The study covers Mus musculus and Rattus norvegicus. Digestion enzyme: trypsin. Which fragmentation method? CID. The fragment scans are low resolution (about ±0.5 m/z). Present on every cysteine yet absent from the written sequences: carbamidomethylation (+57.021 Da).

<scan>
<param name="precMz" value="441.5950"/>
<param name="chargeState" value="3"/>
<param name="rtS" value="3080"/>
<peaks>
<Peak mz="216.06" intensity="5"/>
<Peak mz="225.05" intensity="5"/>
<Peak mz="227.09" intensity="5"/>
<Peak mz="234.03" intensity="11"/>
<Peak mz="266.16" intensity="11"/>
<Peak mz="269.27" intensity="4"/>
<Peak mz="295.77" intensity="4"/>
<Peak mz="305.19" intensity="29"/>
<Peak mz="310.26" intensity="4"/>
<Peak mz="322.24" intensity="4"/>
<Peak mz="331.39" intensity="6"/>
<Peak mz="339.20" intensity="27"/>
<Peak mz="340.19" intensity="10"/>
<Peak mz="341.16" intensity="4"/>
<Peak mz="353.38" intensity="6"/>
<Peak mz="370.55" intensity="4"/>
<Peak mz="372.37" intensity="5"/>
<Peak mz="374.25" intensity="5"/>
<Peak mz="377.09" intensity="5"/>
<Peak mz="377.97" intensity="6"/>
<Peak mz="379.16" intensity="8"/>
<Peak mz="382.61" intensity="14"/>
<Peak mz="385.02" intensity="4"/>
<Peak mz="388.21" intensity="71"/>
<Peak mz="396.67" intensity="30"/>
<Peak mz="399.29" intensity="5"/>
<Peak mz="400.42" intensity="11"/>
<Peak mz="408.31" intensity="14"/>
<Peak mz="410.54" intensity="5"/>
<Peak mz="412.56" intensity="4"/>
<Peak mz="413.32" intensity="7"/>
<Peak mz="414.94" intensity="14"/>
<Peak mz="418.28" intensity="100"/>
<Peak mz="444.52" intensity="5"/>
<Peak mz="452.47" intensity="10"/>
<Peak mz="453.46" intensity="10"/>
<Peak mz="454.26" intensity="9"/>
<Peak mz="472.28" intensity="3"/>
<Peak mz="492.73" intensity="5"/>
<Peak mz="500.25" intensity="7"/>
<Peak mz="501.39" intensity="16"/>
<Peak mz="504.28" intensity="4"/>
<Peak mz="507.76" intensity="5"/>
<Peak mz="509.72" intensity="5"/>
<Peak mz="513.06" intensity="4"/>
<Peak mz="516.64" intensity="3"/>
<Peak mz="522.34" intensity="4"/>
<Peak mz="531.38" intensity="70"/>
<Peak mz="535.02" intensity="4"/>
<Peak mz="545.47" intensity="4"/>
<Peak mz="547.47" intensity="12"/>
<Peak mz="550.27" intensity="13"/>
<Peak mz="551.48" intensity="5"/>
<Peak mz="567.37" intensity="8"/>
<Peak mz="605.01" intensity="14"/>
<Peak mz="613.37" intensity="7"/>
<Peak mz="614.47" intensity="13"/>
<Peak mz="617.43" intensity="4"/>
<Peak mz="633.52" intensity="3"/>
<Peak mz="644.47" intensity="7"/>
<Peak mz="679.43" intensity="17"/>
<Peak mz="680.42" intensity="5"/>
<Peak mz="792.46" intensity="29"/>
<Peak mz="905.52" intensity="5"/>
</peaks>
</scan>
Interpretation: D(-h2o)LKPENLLLASK (confidence 0.85); else DLKPE(-h2o)NLLLASK (confidence 0.05)
The doubt is over which residue is modified.
Mods: dehydration on D1
Chemical formula: C60H103N15O18
Calculated monoisotopic mass: 1321.7606 Da
Share of listed intensity explained: 58%
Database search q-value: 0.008
Precursor neutral mass: 1321.763 Da
Fragment annotation for the leading candidate: y4 418.28, b7-H2O 2+ or b7-NH3 2+ 388.21, y5 531.38, b7 2+ 396.67, b7 792.46, y3 305.19, b3 339.20, b6 679.43, a4 408.31, y5 2+ 266.16, y2 234.03, y11 2+ 613.37, y6 644.47, b6 isotope 680.42, b8 905.52, b10 2+ 545.47